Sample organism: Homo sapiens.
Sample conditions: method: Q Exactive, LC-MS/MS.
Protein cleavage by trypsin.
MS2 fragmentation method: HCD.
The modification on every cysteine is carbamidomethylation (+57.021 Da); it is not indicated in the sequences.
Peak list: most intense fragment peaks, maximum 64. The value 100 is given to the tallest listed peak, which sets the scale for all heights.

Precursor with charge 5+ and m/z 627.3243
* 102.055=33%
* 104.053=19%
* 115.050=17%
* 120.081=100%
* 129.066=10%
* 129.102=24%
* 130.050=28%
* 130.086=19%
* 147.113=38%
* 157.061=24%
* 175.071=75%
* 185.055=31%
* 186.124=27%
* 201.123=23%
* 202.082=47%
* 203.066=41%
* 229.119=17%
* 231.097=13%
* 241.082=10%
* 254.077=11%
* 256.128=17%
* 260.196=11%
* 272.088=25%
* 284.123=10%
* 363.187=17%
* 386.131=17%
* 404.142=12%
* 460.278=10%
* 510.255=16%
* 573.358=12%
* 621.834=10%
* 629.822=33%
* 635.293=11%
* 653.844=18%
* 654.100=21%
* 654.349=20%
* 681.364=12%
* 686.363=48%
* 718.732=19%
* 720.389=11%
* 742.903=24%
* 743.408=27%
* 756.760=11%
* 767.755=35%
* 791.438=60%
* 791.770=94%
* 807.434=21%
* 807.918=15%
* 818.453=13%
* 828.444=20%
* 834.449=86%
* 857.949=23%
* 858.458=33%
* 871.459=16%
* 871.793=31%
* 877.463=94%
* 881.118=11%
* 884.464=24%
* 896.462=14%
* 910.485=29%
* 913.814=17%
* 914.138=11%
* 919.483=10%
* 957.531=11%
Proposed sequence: DSSNVEEAFLRVATELIMRHGGPLFSEK - 0.99
PTMs: none | Formula: C137H218N38O44S | Calculated monoisotopic mass: 3131.5710 Da | Intensity explained: 69% | Cleavages seen: 15 of 27 | Protein match: Ras-related protein Rab-43 (RAB43, Q86YS6) | Location: 165-192 | Taxon: Homo sapiens | Order not fixed by the main ion series: D1-S2, S3-N4, L10-A13, M18-G22, P23-L24, S26-E27
Fragment assignments: y1 +K = 147.113, y3 +SE = 363.187, y4 +F = 510.255, y6 +PL = 720.389, y11²⁺ = 629.822, y12²⁺ +I = 686.363, y13²⁺ +L = 742.903, y14²⁺ +E = 807.434, y15²⁺ +T = 857.949, y19³⁺ = 718.732, y20³⁺ +F = 767.755, y21³⁺ +A = 791.438, y23³⁺ +EE = 877.463, y24³⁺ +V = 910.485, b2 +DS = 203.066, b4 +SN = 404.142, y1-H2O = 129.102, y1-NH3 = 130.086, y16-H2O²⁺ = 884.464, b2-H2O = 185.055, b3-H2O = 272.088, b4-H2O = 386.131, a2 = 175.071, int GG = 115.050, int VE-CO = 201.123, int SN = 202.082, int VE = 229.119, int TE = 231.097, Imm-E = 102.055, Imm-M = 104.053, Imm-F = 120.081, y13²⁺ 13C = 743.408, y21³⁺ 13C = 791.770, y15²⁺ 13C = 858.458